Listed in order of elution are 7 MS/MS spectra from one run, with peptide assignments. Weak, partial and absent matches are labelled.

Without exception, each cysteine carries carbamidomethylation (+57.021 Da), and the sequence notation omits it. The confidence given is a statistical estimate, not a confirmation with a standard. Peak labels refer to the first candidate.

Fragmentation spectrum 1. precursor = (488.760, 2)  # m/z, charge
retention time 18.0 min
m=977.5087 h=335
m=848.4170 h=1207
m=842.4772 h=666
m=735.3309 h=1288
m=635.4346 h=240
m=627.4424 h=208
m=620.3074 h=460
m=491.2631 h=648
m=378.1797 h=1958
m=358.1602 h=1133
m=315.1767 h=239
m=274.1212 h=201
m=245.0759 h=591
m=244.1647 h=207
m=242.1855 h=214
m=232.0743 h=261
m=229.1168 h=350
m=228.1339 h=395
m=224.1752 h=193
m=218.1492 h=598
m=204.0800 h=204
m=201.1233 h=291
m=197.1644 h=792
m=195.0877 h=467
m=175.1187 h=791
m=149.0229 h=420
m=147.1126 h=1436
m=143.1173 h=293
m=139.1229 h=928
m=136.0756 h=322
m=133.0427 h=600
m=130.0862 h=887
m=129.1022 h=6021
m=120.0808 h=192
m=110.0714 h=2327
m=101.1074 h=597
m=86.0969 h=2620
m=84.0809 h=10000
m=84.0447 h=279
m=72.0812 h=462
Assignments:
147.1126  y1 +K
218.1492  y2 +A
378.1797  y3 +C
491.2631  y4 +I
620.3074  y5 +E
735.3309  y6 +D
848.4170  y7 +L
242.1855  b2 +KL
129.1022  y1-H2O
130.0862  y1-NH3
201.1233  y2-NH3
224.1752  b2-H2O
101.1074  a1
358.1602  internal LDE
84.0447  imm E-H2O
84.0809  imm K-NH3
86.0969  imm L/I
133.0427  imm C(cam)
Match: KLDEICAK - 99%
Modifications: only the fixed ones

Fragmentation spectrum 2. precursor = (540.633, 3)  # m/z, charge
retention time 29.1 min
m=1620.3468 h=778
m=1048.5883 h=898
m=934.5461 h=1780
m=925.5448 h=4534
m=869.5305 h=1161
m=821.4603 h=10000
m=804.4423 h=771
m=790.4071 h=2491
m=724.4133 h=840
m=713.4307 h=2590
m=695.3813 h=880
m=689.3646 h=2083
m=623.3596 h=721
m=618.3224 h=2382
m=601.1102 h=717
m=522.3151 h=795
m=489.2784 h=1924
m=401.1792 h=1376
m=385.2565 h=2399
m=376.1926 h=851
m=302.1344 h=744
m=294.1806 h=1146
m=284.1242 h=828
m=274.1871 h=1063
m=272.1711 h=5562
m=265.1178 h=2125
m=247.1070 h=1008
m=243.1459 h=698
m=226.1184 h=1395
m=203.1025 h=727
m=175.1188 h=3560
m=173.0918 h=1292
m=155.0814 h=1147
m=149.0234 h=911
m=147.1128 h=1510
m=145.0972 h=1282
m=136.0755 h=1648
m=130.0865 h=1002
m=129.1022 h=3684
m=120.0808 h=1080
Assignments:
175.1188  y1 +R
385.2565  y3 +PI
522.3151  y4 +H
623.3596  y5 +T
724.4133  y6 +T
821.4603  y7 +P
934.5461  y8 +L
173.0918  b2 +AT
302.1344  b3 +E
618.3224  b12 2+
804.4423  y7-NH3
155.0814  b2-H2O
284.1242  b3-H2O
145.0972  a2
Match: ATEAANKLPTTHPIR - 99%
Modifications: none

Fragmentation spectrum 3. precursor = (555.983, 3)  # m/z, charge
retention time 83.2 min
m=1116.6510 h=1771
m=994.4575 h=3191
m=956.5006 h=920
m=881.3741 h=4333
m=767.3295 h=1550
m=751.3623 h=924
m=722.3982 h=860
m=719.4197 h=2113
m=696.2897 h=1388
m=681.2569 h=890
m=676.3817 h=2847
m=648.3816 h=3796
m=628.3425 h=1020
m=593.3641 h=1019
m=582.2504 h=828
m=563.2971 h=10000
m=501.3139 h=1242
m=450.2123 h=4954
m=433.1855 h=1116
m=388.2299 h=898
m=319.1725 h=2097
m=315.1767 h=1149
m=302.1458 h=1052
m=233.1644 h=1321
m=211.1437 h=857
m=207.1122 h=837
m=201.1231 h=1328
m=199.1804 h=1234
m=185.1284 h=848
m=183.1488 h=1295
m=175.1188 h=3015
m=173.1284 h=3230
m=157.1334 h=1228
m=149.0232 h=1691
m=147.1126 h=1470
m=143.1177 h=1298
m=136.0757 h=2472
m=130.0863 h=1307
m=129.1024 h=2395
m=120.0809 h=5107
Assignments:
147.1126  y1 +K
722.3982  y7
1116.6510  y11
129.1024  y1-H2O
130.0863  y1-NH3
233.1644  a2
120.0809  imm F
Match: IFSTTPIIAHGNGPIK - 60%; or other - 40%

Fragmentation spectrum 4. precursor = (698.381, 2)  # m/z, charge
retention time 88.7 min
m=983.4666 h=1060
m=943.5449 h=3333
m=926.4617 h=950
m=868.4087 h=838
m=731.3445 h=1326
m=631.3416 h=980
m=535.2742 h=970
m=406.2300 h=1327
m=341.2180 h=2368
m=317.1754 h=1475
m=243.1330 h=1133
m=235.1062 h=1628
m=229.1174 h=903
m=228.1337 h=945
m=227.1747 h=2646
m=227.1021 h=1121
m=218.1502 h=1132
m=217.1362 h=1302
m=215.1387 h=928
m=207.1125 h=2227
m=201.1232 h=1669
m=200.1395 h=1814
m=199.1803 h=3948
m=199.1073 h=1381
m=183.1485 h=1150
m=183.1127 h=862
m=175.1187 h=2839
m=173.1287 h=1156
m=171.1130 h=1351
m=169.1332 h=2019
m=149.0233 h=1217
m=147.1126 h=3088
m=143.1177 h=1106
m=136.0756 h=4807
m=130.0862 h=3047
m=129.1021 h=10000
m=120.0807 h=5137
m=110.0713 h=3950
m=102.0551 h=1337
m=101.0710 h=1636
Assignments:
147.1126  y1 +K
218.1502  y2 +A
406.2300  y4 +TS
535.2742  y5 +E
926.4617  y8 +MFI
129.1021  y1-H2O
130.0862  y1-NH3
200.1395  y2-H2O
201.1232  y2-NH3
102.0551  imm E
120.0807  imm F
Match: KLEVMFIETSAK - 90%
Modifications: none

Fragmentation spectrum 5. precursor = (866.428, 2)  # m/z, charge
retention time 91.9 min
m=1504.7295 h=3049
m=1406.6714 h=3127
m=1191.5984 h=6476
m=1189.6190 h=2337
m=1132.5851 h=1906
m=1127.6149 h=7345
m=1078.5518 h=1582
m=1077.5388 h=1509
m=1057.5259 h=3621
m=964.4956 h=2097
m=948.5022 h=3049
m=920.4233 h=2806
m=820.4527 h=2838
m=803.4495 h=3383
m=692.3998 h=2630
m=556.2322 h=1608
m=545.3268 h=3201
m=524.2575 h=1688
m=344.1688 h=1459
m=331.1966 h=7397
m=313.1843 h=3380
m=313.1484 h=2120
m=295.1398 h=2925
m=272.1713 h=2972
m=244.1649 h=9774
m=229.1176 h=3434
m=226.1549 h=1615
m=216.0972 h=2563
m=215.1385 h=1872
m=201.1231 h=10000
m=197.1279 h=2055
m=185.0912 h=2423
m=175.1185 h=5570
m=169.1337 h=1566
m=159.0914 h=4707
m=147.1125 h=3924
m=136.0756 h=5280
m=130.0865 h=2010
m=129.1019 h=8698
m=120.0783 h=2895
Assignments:
147.1125  y1 +K
244.1649  y2 +P
331.1966  y3 +S
545.3268  y5 +TL
692.3998  y6 +F
820.4527  y7 +Q
948.5022  y8 +Q
1191.5984  y10 +NE
229.1176  b2 +DI
129.1019  y1-H2O
130.0865  y1-NH3
226.1549  y2-H2O
313.1843  y3-H2O
201.1231  a2
185.0912  internal PS
197.1279  internal TL-H2O
215.1385  internal TL
216.0972  internal SQ
295.1398  internal PSQ-H2O
313.1484  internal PSQ
556.2322  internal PSQNE
120.0783  imm F
Match: DIPSQNEQQFTLSPK - 99%
Modifications: none

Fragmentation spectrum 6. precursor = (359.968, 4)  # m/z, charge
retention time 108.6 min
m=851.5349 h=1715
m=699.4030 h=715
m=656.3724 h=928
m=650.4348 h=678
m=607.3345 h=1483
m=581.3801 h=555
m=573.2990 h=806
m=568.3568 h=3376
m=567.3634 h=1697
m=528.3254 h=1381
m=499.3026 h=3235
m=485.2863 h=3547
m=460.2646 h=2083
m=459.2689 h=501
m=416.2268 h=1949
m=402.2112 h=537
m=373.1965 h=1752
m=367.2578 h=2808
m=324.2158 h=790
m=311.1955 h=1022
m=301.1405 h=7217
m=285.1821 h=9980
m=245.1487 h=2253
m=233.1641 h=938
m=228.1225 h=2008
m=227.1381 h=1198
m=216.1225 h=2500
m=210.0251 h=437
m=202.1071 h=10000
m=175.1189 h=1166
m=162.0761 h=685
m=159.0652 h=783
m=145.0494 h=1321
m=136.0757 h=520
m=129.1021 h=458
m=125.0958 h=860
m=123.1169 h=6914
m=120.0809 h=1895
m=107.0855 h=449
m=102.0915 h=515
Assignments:
175.1189  y1 +R
Match: IVAKENLHMLLR - 50%; or other - 50%

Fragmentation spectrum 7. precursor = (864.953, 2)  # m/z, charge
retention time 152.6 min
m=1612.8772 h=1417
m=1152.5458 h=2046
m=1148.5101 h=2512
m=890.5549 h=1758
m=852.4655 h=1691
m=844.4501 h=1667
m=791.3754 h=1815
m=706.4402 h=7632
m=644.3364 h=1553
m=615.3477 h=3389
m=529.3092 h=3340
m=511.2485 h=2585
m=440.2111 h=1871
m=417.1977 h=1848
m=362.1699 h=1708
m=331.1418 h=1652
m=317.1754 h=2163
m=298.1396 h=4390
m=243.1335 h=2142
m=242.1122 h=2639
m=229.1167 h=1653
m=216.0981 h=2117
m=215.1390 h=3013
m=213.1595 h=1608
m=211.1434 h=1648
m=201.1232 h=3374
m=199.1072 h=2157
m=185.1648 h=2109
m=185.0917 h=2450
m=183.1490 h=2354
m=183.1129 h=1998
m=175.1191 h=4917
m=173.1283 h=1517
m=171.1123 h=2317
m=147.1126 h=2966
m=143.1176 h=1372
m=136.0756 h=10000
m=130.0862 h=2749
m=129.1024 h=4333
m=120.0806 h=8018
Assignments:
147.1126  y1 +K
852.4655  y7
417.1977  b4
129.1024  y1-H2O
130.0862  y1-NH3
298.1396  b3-H2O
331.1418  internal VCA
362.1699  internal PTY
136.0756  imm Y
Match: DSITPTYVCAVLYVK - 60%; or other - 40%

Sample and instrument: The sample was sourced from Schistosoma mansoni. The sample: material: male posterior third (back end); time: adult, 45 days after mouse infection; sex: male. The protease here was trypsin.